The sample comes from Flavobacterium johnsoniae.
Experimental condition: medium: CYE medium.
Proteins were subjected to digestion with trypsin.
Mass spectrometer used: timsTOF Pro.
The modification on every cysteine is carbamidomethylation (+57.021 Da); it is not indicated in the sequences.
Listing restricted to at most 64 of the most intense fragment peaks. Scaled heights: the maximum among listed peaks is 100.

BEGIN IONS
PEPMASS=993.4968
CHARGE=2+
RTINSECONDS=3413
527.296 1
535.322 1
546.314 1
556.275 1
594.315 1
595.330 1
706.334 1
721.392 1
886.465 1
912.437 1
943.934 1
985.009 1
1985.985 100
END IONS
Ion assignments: 721.39 is b7, 1985.99 is prec
Peptide call: KSTFVSATNITMLNDSEK, 60%
Precursor neutral mass: 1984.979 Da